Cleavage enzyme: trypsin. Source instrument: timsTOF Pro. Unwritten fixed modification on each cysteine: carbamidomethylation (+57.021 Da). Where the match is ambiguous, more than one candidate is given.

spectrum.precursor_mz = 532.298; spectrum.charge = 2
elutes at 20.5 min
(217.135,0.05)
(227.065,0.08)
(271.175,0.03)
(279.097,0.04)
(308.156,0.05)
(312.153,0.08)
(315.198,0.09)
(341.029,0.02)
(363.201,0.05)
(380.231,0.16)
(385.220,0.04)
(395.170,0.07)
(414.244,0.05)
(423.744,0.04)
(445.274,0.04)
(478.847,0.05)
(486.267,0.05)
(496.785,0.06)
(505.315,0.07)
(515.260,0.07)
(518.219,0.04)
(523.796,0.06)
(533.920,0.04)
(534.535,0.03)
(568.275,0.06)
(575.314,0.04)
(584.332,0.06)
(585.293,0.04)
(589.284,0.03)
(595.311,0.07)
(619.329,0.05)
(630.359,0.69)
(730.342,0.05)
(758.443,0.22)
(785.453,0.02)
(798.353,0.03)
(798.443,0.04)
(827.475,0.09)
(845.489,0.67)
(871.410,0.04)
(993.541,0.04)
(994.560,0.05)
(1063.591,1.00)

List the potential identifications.
AFSKVENLR - near certain

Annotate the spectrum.
  271.175 y2-NH3
  363.201 internal FSK
  385.220 y3-NH3
  414.244 y7-H2O²⁺
  496.785 y8²⁺
  630.359 y5
  758.443 y6
  827.475 y7-H2O
  845.489 y7
  1063.591 parent

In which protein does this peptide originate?
Diaminopimelate decarboxylase (lysA, A0A1M5PYZ0), residues 35 to 43.